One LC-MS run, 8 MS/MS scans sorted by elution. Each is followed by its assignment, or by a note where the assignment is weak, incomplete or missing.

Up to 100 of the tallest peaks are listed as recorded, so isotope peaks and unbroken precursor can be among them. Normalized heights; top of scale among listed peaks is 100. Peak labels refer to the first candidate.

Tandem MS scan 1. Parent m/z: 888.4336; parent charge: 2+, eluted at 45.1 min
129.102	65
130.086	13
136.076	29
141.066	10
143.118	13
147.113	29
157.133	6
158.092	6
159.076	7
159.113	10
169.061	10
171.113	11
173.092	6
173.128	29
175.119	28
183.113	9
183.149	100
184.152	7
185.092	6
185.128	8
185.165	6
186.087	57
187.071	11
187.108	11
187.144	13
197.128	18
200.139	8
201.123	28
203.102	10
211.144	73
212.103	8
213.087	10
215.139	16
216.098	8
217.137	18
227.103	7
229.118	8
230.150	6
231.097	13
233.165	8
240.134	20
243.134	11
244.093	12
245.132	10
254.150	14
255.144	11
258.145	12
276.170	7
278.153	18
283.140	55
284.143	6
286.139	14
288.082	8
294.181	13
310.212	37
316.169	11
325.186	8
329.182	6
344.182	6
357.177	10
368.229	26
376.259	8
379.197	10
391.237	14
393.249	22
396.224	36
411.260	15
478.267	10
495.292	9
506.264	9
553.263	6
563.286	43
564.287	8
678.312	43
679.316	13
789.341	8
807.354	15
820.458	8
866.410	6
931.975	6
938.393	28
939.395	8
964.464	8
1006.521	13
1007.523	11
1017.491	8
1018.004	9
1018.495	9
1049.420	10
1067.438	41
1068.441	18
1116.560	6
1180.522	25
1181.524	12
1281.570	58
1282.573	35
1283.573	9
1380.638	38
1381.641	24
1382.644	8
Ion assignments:
129.102 y1-H2O
130.086 y1-NH3
147.113 y1
158.092 a2
169.061 b2-NH3
186.087 b2
255.144 a3
278.153 y2
283.140 b3
284.143 b3 M+1
286.139 internal-GDI
288.082 internal-N[Deamidated]GD
310.212 internal-PIV
325.186 internal-NPI
344.182 internal-TIE
368.229 a4
379.197 b4-NH3
391.237 y3
396.224 b4
411.260 internal-PIVT
478.267 b5-NH3
495.292 b5
506.264 y4
563.286 y5
564.287 y5 M+1
678.312 y6
679.316 y6 M+1
789.341 y7-H2O
807.354 y7
820.458 b8-H2O
938.393 y8
939.395 y8 M+1
1049.420 y9-H2O
1067.438 y9
1068.441 y9 M+1
1180.522 y10
1181.524 y10 M+1
1281.570 y11
1282.573 y11 M+1
1283.573 y11 M+2
1380.638 y12
1381.641 y12 M+1
1382.644 y12 M+2
Peptide candidates:
#1 ANPIVTIEMEN[Deamidated]GDIMK [firm]

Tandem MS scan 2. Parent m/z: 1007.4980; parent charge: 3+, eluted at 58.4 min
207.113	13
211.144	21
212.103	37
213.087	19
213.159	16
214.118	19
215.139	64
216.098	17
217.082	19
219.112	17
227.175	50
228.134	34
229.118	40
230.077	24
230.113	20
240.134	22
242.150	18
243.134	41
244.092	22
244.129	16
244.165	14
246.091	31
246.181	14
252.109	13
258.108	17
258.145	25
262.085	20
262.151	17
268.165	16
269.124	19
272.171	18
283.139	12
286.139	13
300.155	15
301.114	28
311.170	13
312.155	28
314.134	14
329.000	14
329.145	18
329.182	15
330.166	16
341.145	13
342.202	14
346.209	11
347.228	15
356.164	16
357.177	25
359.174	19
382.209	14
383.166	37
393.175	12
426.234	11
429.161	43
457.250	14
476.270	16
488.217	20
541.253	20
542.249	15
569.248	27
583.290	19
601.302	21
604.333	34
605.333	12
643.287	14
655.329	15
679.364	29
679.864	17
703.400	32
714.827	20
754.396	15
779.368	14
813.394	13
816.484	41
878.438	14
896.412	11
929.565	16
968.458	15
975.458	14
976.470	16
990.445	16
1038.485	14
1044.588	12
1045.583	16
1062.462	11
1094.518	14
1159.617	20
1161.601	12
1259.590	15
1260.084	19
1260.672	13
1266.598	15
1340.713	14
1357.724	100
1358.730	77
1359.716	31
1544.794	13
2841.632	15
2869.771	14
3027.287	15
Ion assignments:
215.139 a2
243.134 b2
246.181 y2
269.124 internal-PNG
311.170 internal-NIT-H2O
312.155 internal-ETV-H2O
314.134 internal-PTD
329.182 internal-NIT
330.166 internal-ETV
342.202 internal-DIL
347.228 y3
356.164 b3-H2O
357.177 internal-VQE
359.174 internal-LMN
383.166 internal-PNGN
393.175 internal-TQY
429.161 internal-PTDD
476.270 y4
488.217 b4
542.249 internal-PTDDI
569.248 internal-PNGNW
583.290 b5-H2O
601.302 b5
604.333 y5
605.333 y5 M+1
655.329 internal-PTDDIL
679.364 y12 2+
679.864 y12 2+ M+1
703.400 y6
816.484 y7
929.565 y8
975.458 b8-H2O
976.470 b8-H2O M+1
1044.588 y9
1045.583 y9 M+1
1094.518 b9
1159.617 y10
1260.672 y11
1357.724 y12
1358.730 y12 M+1
Peptide candidates:
#1 ELMNITQYTPNGNWPTDDILVQETVK picked at isotope +1 [fair]
#2 ELMNITQYTPN[Deamidated]GNWPTDDILVQETVK [speculative]
#3 ELMNITQYTPNGN[Deamidated]WPTDDILVQETVK [speculative]

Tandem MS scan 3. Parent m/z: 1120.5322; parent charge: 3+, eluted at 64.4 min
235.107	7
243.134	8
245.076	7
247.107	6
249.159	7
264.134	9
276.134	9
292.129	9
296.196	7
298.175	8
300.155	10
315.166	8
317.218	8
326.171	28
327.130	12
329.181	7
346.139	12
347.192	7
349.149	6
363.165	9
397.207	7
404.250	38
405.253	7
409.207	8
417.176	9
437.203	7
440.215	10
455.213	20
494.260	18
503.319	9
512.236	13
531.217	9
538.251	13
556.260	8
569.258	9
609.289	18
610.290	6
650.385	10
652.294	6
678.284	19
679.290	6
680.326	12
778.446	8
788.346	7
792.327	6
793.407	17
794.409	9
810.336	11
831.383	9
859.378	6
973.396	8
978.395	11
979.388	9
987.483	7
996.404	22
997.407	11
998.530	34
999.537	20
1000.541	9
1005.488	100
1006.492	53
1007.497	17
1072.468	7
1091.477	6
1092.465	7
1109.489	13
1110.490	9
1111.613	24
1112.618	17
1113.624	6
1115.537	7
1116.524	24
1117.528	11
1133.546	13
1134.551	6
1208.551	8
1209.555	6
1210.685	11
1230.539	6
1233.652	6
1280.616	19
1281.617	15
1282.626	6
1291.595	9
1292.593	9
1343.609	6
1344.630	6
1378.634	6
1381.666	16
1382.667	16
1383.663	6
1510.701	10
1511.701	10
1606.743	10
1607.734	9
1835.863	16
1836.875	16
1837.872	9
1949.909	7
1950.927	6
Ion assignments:
235.107 internal-YA
243.134 internal-LE
264.134 a2
276.134 internal-FQ
292.129 b2
300.155 internal-ADI
315.166 internal-TVN
326.171 internal-PDL
327.130 internal-NPD
329.181 y3-H2O
346.139 b3-NH3
347.192 y3
363.165 b3
397.207 y7 2+
417.176 b4-NH3
440.215 internal-NPDL
455.213 internal-PDLE
494.260 y4
512.236 internal-PDLAD
531.217 b5-NH3
556.260 internal-PDLET
609.289 y5
610.290 y5 M+1
678.284 b6-NH3
679.290 b6-NH3 M+1
680.326 y6
792.327 b7-H2O
793.407 y7
794.409 y7 M+1
810.336 b7
978.395 b9-H2O
987.483 y9-H2O
996.404 b9
997.407 b9 M+1
1005.488 y9
1006.492 y9 M+1
1007.497 y9 M+2
1091.477 b10-H2O
1092.465 b10-NH3
1109.489 b10
1110.490 b10 M+1
1115.537 y10-H2O
1116.524 y10-NH3
1117.528 y10-NH3 M+1
1133.546 y10
1134.551 y10 M+1
1208.551 b11
1209.555 b11 M+1
1280.616 y11
1281.617 y11 M+1
1282.626 y11 M+2
1291.595 b12-H2O
1292.593 b12-H2O M+1
1381.666 y12
1382.667 y12 M+1
1383.663 y12 M+2
1510.701 y13
1511.701 y13 M+1
1835.863 y16
1836.875 y16 M+1
1837.872 y16 M+2
1949.909 y17
1950.927 y17 M+1
Peptide candidates:
#1 QYAANFDADIVTVNPDLETFQPDLADFEAK picked at isotope +2 [fair]
#2 QYAANFDADIVTVN[Deamidated]PDLETFQPDLADFEAK picked at isotope +1 [speculative]

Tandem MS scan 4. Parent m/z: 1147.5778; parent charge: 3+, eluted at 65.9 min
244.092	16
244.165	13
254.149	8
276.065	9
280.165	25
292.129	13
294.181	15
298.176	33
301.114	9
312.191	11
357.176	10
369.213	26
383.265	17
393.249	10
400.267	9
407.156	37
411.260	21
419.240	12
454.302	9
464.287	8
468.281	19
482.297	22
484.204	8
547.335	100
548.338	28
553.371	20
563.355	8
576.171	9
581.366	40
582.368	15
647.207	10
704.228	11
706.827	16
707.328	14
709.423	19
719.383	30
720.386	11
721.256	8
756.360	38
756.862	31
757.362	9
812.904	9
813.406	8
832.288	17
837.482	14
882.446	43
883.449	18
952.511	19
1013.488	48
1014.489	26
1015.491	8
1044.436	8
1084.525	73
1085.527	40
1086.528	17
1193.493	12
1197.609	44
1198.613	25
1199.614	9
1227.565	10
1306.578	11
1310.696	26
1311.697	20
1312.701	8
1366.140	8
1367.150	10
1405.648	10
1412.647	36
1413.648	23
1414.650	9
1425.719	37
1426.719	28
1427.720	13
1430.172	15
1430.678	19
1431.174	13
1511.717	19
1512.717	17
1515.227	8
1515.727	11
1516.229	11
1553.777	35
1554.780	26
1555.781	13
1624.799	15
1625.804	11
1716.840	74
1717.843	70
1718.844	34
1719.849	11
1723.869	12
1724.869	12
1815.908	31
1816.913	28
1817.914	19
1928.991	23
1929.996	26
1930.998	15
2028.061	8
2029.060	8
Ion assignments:
244.092 internal-QD
244.165 y2
276.065 internal-DC[Carbamidomethyl]
280.165 b3-H2O
292.129 internal-YQ
298.176 b3
301.114 internal-DGQ
357.176 internal-QDL
383.265 a4
393.249 b4-H2O
400.267 y3
407.156 internal-YQD
411.260 b4
468.281 b5
547.335 y4
548.338 y4 M+1
553.371 a6
563.355 b6-H2O
581.366 b6
582.368 b6 M+1
709.423 b8
719.383 y6
720.386 y6 M+1
837.482 b10
882.446 y7
883.449 y7 M+1
952.511 b11
1013.488 y8
1014.489 y8 M+1
1015.491 y8 M+2
1084.525 y9
1085.527 y9 M+1
1086.528 y9 M+2
1197.609 y10
1198.613 y10 M+1
1199.614 y10 M+2
1227.565 b13
1310.696 y11
1311.697 y11 M+1
1312.701 y11 M+2
1366.140 y24 2+
1412.647 b15
1413.648 b15 M+1
1414.650 b15 M+2
1425.719 y12
1426.719 y12 M+1
1427.720 y12 M+2
1430.172 y26 2+
1430.678 y26 2+ M+1
1431.174 y26 2+ M+2
1511.717 b16
1512.717 b16 M+1
1515.227 y28 2+
1515.727 y28 2+ M+1
1516.229 y28 2+ M+2
1553.777 y13
1554.780 y13 M+1
1555.781 y13 M+2
1624.799 b17
1625.804 b17 M+1
1716.840 y14
1717.843 y14 M+1
1718.844 y14 M+2
1719.849 y14 M+3
1723.869 b18
1724.869 b18 M+1
1815.908 y15
1816.913 y15 M+1
1817.914 y15 M+2
1928.991 y16
1929.996 y16 M+1
1930.998 y16 M+2
2028.061 y17
2029.060 y17 M+1
Peptide candidates:
#1 PVTIGIGAGADC[Carbamidomethyl]DGQVLVYQDLLAMYGDFRPK picked at isotope +1 [fair]
#2 VPTIGIGAGADC[Carbamidomethyl]DGQVLVYQDLLAMYGDFRPK picked at isotope +1 [speculative]

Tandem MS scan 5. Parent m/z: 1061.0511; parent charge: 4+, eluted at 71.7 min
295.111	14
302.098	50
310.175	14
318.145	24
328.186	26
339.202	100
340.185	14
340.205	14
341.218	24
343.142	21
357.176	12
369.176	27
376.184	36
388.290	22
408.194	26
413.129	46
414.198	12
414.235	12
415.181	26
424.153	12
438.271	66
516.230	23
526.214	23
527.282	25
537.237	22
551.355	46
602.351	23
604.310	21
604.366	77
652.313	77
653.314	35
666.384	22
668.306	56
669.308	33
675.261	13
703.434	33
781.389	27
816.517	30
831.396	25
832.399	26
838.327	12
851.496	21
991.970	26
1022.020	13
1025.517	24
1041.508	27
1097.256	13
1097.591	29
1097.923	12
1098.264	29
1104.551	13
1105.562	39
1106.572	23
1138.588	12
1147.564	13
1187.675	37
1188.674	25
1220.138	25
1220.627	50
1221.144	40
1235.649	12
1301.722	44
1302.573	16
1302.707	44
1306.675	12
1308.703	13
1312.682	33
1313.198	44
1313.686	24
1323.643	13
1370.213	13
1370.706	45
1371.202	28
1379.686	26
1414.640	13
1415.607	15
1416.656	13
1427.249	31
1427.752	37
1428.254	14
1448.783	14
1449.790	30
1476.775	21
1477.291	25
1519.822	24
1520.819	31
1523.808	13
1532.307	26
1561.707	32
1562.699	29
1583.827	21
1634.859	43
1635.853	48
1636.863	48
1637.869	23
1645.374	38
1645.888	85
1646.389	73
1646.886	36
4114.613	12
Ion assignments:
318.145 internal-PGY
328.186 internal-VLN[Deamidated]
339.202 internal-PIQ
340.185 internal-ELP
340.205 internal-PIQ M+1
341.218 internal-IQV
376.184 internal-FLD
388.290 y3
408.194 b3
414.198 internal-NGEL
414.235 internal-LN[Deamidated]GK
424.153 internal-YME
438.271 internal-PIQV
537.237 b4
551.355 internal-PIQVL
604.366 y5
666.384 internal-PIQVLN[Deamidated]
703.434 y6
816.517 y7
1097.256 y29 3+
1097.591 y29 3+ M+1
1097.923 y29 3+ M+2
1098.264 y29 3+ M+3
1187.675 y10
1188.674 y10 M+1
1220.138 y21 2+
1301.722 y11
1312.682 y23 2+
1370.213 y24 2+
1370.706 y24 2+ M+1
1371.202 y24 2+ M+2
1448.783 y12
1449.790 y12 M+1
1519.822 y13
1520.819 y13 M+1
1634.859 y14
1635.853 y14 M+1
1636.863 y14 M+2
1637.869 y14 M+3
1645.374 y29 2+
1645.888 y29 2+ M+1
1646.389 y29 2+ M+2
1646.886 y29 2+ M+3
Peptide candidates:
#1 IYMENGELPIQVLN[Deamidated]GKPGYINFLDAFNGWQLVSELKK picked at isotope +2 [tentative]
#2 IYMEN[Deamidated]GELPIQVLNGKPGYINFLDAFNGWQLVSELKK picked at isotope +2 [tentative]

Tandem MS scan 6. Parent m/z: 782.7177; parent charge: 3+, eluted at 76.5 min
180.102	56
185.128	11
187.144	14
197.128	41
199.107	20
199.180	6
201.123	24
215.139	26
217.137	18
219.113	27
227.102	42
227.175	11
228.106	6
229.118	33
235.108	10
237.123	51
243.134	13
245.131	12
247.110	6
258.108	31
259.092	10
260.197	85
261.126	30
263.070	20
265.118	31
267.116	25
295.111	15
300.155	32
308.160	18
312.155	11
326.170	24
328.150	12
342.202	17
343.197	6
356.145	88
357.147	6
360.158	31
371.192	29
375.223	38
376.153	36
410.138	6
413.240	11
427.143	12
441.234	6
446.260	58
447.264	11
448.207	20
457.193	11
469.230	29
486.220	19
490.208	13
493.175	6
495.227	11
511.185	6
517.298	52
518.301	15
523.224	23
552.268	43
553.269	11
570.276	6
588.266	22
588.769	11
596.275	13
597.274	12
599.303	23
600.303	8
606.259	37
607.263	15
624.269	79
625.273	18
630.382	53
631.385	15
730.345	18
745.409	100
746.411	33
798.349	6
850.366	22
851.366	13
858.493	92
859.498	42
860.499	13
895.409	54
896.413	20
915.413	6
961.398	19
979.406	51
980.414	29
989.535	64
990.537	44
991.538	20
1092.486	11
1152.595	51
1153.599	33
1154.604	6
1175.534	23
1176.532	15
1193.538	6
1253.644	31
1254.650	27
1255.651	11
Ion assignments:
185.128 internal-LA
187.144 internal-IT-CO
197.128 b2-CH4SO
199.107 internal-TP
201.123 internal-ID-CO
215.139 internal-IT
217.137 internal-MI-CO
227.102 internal-PE
228.106 internal-PE M+1
229.118 internal-ID
237.123 internal-TY-CO
243.134 internal-EI
245.131 internal-MI
258.108 internal-AAD
259.092 internal-EE
260.197 y2
261.126 b2
263.070 internal-M[Oxidation]D
265.118 internal-TY
267.116 internal-YM-CO
295.111 internal-YM
300.155 internal-DLA
312.155 b3-CH4SO
328.150 internal-TPE
342.202 internal-IDL
356.145 internal-PEE
357.147 internal-PEE M+1
360.158 internal-MID
371.192 internal-DLAA
375.223 y3
376.153 b3
410.138 internal-M[Oxidation]DF
413.240 internal-IDLA
446.260 y4
447.264 y4 M+1
457.193 internal-TPEE
469.230 internal-PEEI
495.227 a4
511.185 internal-M[Oxidation]DFT
517.298 y5
518.301 y5 M+1
523.224 b4
570.276 internal-PEEIT
596.275 a5
597.274 a5 M+1
606.259 b5-H2O
607.263 b5-H2O M+1
624.269 b5
625.273 b5 M+1
630.382 y6
631.385 y6 M+1
745.409 y7
746.411 y7 M+1
850.366 b7
851.366 b7 M+1
858.493 y8
859.498 y8 M+1
860.499 y8 M+2
915.413 b8-CH4SO
961.398 b8-H2O
979.406 b8
980.414 b8 M+1
989.535 y9
990.537 y9 M+1
991.538 y9 M+2
1092.486 b9
1152.595 y10
1153.599 y10 M+1
1154.604 y10 M+2
1175.534 b10-H2O
1176.532 b10-H2O M+1
1193.538 b10
1253.644 y11
1254.650 y11 M+1
1255.651 y11 M+2
Peptide candidates:
#1 LM[Oxidation]DFTPEEITYMIDLAADLK picked at isotope +1 [firm]

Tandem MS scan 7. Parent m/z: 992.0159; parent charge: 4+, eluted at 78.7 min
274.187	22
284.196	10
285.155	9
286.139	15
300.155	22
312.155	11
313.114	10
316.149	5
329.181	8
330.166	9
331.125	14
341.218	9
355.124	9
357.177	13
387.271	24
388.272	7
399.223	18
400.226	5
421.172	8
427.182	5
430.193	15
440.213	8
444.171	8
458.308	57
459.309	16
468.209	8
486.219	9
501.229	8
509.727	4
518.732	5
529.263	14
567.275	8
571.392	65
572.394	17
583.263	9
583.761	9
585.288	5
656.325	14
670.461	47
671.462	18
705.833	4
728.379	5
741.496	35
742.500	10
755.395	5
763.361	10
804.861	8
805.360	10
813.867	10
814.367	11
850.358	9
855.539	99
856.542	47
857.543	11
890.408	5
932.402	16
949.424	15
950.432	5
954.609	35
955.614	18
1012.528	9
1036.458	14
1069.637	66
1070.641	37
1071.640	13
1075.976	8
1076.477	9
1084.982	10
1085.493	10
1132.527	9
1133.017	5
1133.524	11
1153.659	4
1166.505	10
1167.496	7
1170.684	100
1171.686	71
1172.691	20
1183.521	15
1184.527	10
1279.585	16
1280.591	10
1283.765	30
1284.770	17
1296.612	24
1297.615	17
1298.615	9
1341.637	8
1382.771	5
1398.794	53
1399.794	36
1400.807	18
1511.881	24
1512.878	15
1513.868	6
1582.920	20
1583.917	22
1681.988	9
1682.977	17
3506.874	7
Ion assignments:
274.187 y2
284.196 internal-IVA
285.155 internal-VNA
286.139 internal-DVA
300.155 internal-VAE
312.155 internal-DIT-H2O
313.114 internal-NTD-H2O
316.149 internal-TDV
329.181 internal-INT
330.166 internal-DIT
331.125 internal-NTD
341.218 internal-GIVA
357.177 internal-VAEG
387.271 y3
388.272 y3 M+1
399.223 internal-EGIV
400.226 internal-EGIV M+1
421.172 b3
430.193 internal-KGED
458.308 y4
459.309 y4 M+1
509.727 b9-H2O 2+
518.732 b9 2+
571.392 y5
572.394 y5 M+1
583.263 b10-H2O 2+
583.761 b10-H2O 2+ M+1
670.461 y6
671.462 y6 M+1
705.833 b12 2+
741.496 y7
742.500 y7 M+1
804.861 b14-H2O 2+
805.360 b14-NH3 2+
813.867 b14 2+
814.367 b14 2+ M+1
850.358 b7
855.539 y8
856.542 y8 M+1
857.543 y8 M+2
890.408 b16-NH3 2+
932.402 b8-NH3
949.424 b8
950.432 b8 M+1
954.609 y9
955.614 y9 M+1
1036.458 b9
1069.637 y10
1070.641 y10 M+1
1071.640 y10 M+2
1075.976 b20-H2O 2+
1076.477 b20-H2O 2+ M+1
1084.982 b20 2+
1085.493 b20 2+ M+1
1132.527 b21-H2O 2+
1153.659 y11-NH3
1166.505 b10-NH3
1170.684 y11
1171.686 y11 M+1
1172.691 y11 M+2
1183.521 b10
1184.527 b10 M+1
1279.585 b11-NH3
1280.591 b11-NH3 M+1
1283.765 y12
1284.770 y12 M+1
1296.612 b11
1297.615 b11 M+1
1298.615 b11 M+2
1398.794 y13
1399.794 y13 M+1
1400.807 y13 M+2
1511.881 y14
1512.878 y14 M+1
1582.920 y15
1583.917 y15 M+1
1681.988 y16
Peptide candidates:
#1 QEYKGEDVSFINTDVAEGEGIVALDITDVNAVLALVR picked at isotope +2 [firm]

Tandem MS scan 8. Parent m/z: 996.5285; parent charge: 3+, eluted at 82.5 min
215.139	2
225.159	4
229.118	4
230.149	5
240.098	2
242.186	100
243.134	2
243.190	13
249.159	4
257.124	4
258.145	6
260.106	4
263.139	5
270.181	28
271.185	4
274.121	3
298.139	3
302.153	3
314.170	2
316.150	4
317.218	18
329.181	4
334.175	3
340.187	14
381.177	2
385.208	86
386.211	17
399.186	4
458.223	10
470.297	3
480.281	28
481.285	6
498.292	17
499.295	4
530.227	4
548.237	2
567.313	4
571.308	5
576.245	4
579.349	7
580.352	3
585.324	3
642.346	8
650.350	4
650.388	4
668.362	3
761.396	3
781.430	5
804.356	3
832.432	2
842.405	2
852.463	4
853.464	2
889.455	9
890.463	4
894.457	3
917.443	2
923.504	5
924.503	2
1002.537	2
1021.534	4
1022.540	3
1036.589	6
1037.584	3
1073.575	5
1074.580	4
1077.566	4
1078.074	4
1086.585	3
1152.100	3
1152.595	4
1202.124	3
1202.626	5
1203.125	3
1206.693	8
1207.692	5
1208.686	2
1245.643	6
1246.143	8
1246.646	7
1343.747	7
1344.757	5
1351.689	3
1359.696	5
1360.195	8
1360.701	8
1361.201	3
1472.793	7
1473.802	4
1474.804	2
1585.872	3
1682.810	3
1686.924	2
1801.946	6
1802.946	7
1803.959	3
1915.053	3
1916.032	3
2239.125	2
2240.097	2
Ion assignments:
215.139 internal-TI
229.118 internal-DL
242.186 a2
243.134 internal-IE
243.190 a2 M+1
257.124 internal-QQ
260.106 internal-MQ
263.139 internal-VY
270.181 b2
271.185 b2 M+1
274.121 internal-AAM
298.139 internal-DLS-H2O
302.153 internal-MAV
316.150 internal-DLS
317.218 y3
334.175 internal-AVY
385.208 b3
386.211 b3 M+1
458.223 internal-QIDT
470.297 a4
480.281 y4
481.285 y4 M+1
498.292 b4
499.295 b4 M+1
567.313 b5-H2O
579.349 y5
580.352 y5 M+1
585.324 b5
650.388 y6
668.362 b6-H2O
781.430 y7
852.463 y8
853.464 y8 M+1
923.504 y9
924.503 y9 M+1
1036.589 y10
1037.584 y10 M+1
1077.566 y20-NH3 2+
1078.074 y20-NH3 2+ M+1
1202.124 y22 2+
1202.626 y22 2+ M+1
1203.125 y22 2+ M+2
1206.693 y12
1207.692 y12 M+1
1208.686 y12 M+2
1245.643 y23 2+
1246.143 y23 2+ M+1
1246.646 y23 2+ M+2
1343.747 y13
1344.757 y13 M+1
1359.696 y25 2+
1360.195 y25 2+ M+1
1360.701 y25 2+ M+2
1361.201 y25 2+ M+3
1472.793 y14
1473.802 y14 M+1
1474.804 y14 M+2
1585.872 y15
1686.924 y16
1801.946 y17
1802.946 y17 M+1
1803.959 y17 M+2
1915.053 y18
Peptide candidates:
#1 [Carbamidomethyl]-IVDLSTMQQIDTIEHGILAAMAVYIGK [fair]

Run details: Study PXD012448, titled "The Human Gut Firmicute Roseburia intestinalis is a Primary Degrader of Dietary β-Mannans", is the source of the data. Sample source (organism): Roseburia intestinalis L1-82. Experimental condition: strain: L1-82; genome: PRJNA30005; medium: YCFA with 0.5% glucose; time: mid-exponential phase. Digestion protease: trypsin. Instrument = Q Exactive; fragmentation = HCD.